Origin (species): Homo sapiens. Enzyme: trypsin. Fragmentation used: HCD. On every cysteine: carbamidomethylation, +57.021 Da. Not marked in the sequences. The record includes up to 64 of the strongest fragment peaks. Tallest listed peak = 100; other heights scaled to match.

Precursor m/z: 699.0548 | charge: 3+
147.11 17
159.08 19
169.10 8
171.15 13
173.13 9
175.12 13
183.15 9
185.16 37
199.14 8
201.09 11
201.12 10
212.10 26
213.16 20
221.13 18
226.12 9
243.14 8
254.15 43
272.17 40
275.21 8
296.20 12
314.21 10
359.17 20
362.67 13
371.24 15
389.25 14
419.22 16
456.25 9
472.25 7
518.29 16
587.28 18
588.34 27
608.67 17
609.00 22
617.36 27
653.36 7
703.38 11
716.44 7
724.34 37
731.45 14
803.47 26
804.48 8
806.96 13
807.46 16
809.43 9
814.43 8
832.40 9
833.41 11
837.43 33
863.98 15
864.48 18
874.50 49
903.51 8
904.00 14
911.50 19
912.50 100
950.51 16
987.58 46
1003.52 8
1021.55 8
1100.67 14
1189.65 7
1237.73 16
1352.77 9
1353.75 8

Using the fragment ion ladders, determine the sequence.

The 3+ precursor at m/z 699.0548 corresponds to a neutral mass of 2094.143 Da.

We read the y series from the C-terminus, starting from water plus a proton (19.018):
y1 147.11: +128.09 = K
y2 275.21: +128.10 = K
y3 389.25: +114.04 = N
y4 518.29: +129.04 = E
y5 617.36: +99.07 = V
y6 716.44: +99.08 = V
y7 803.47: +87.03 = S
y8 874.50: +71.03 = A
y9 987.58: +113.08 = L/I
y10 1100.67: +113.09 = L/I
y11 1237.73: +137.06 = H
y12 1352.77: +115.04 = D
Last y ion to MH+: 742.38 = a gap, not read here

Partial sequence: <742.38>DHLLASVVENKK. L stands for leucine or isoleucine, which have the same mass.

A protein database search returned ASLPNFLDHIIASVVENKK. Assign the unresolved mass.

The gap of 742.38 is ASLPNFL, calculated 742.401.
Calculated mass 2094.147 Da; observed 2094.143 Da.

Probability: 99%
Fragment matches: 147.11 y1 | 159.08 b2 | 171.15 int. VV-CO | 173.13 int. SL-CO | 199.14 int. VV | 201.12 int. SL | 212.10 int. PN | 243.14 int. NK | 254.15 b3-H2O | 275.21 y2 | 359.17 int. PNF | 371.24 y3-H2O | 389.25 y3 | 472.25 int. LPNF | 518.29 y4 | 587.28 int. PNFLD | 608.67 y16+++ | 609.00 y16+++ M+1 | 617.36 y5 | 716.44 y6 | 724.34 int. PNFLDH | 803.47 y7 | 806.96 y14++ | 807.46 y14++ M+1 | 863.98 y15++ | 864.48 y15++ M+1 | 874.50 y8 | 903.51 y16-H2O++ | 904.00 y16-NH3++ | 912.50 y16++ | 987.58 y9 | 1100.67 y10 | 1237.73 y11 | 1352.77 y12